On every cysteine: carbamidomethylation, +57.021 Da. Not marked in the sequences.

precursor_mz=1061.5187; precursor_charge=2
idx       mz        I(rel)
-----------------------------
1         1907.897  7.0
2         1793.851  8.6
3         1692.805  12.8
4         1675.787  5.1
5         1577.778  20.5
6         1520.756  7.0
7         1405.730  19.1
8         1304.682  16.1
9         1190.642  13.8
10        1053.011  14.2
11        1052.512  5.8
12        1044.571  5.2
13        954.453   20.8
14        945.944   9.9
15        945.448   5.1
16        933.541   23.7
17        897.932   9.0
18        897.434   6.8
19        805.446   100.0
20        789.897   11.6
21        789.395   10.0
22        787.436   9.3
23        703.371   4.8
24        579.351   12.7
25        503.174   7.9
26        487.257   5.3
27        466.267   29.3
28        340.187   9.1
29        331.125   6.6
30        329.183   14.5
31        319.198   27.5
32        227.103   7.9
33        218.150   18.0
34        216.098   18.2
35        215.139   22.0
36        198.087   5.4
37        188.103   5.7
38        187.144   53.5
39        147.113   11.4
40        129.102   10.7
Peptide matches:
1. TINTN(+0.98)GDTNEQKPEIFTAK | 0.99
Chemical formula: C90H144N24O35 | Calculated monoisotopic mass: 2121.0226 Da | Explained intensity: 99% | Precursor neutral mass: 2121.023 Da | Residues whose order the peaks leave open: T1-I2, E10-Q11, P13-E14
Ion assignments: 129.102 y1-H2O, 147.113 y1, 187.144 a2, 188.103 int NT-CO, 198.087 int NT-H2O, 215.139 b2, 216.098 int NT, 218.150 y2, 227.103 int PE, 319.198 y3, 329.183 b3, 331.125 int NTN(+0.98), 340.187 int PEI, 466.267 y4, 487.257 int PEIF, 579.351 y5, 703.371 y12++, 787.436 y7-H2O, 789.395 y14++, 789.897 y14++ isotope, 805.446 y7, 897.434 y16++, 897.932 y16++ isotope, 933.541 y8, 945.448 y17-H2O++, 945.944 y17-NH3++, 954.453 y17++, 1044.571 y9-NH3, 1052.512 parent-H2O++, 1053.011 parent-NH3++, 1190.642 y10, 1304.682 y11, 1405.730 y12, 1520.756 y13, 1577.778 y14, 1675.787 y15-NH3, 1692.805 y15, 1793.851 y16, 1907.897 y17

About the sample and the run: organism=Borreliella burgdorferi. The sample: run type: fraction series; strain: B31-5A4; extract: total proteome, high pH reversed-phase fractionation; fraction: fraction 8.